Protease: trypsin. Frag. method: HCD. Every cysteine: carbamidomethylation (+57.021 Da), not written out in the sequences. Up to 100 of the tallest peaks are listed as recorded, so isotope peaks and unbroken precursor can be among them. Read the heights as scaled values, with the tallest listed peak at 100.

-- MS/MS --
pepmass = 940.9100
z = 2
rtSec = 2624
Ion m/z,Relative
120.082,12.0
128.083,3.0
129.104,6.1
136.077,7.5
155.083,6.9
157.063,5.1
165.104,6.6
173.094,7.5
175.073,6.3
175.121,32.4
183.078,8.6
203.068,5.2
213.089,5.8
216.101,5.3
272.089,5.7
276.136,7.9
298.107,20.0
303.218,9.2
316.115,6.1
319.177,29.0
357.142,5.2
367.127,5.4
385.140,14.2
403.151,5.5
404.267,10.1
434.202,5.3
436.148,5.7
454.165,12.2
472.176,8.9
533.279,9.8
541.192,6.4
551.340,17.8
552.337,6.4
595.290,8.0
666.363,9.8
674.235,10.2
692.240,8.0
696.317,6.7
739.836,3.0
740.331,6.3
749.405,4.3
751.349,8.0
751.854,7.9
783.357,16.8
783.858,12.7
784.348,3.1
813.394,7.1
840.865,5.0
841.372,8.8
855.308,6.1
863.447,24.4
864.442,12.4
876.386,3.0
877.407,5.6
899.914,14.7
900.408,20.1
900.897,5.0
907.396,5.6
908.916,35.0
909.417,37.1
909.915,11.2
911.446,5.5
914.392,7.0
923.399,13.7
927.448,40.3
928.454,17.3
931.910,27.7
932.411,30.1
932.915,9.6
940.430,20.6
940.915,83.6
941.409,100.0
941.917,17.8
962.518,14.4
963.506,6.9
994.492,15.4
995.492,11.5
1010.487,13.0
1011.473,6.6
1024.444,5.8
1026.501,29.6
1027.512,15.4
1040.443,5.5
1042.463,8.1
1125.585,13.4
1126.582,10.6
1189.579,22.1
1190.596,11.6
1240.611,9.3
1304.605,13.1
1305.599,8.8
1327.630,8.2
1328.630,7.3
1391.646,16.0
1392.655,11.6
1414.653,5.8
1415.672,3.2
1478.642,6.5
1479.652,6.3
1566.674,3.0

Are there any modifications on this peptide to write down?
Yes. What should be reported: oxidation on M11.

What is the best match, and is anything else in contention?
1) EADSSSDYVNM[Oxidation]DFTKR, probability 99%

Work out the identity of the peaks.
  120.082 imm(F)
  136.077 imm(Y)
  157.063 int(SS-H2O)
  173.094 a2
  175.073 int(SS)
  175.121 y1
  183.078 b2-H2O
  203.068 int(DS)
  298.107 b3-H2O
  303.218 y2
  316.115 b3
  385.140 b4-H2O
  403.151 b4
  404.267 y3
  472.176 b5-H2O
  551.340 y4
  595.290 y9²⁺
  666.363 y5
  674.235 b7-H2O
  692.240 b7
  696.317 y11²⁺
  739.836 y12²⁺
  751.349 y13-CH4SO²⁺
  751.854 y13-CH4SO²⁺+i
  783.357 y13²⁺
  783.858 y13²⁺+i
  813.394 y6
  840.865 y14²⁺
  841.372 y14²⁺+i
  855.308 b8
  863.447 y7-CH4SO
  876.386 y15²⁺
  927.448 y7
  928.454 y7+i
  931.910 precursor-H2O²⁺
  932.411 precursor-H2O²⁺+i
  932.915 precursor-H2O²⁺+2i
  1026.501 y8
  1027.512 y8+i
  1189.579 y9
  1304.605 y10
  1305.599 y10+i
  1327.630 y11-CH4SO
  1328.630 y11-CH4SO+i
  1391.646 y11
  1392.655 y11+i
  1478.642 y12
  1479.652 y12+i

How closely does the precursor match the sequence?
Theoretical m/z = 940.9020, thus error = +8.5 ppm.

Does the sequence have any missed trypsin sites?
Cleavage did not occur after K15; the total is 1.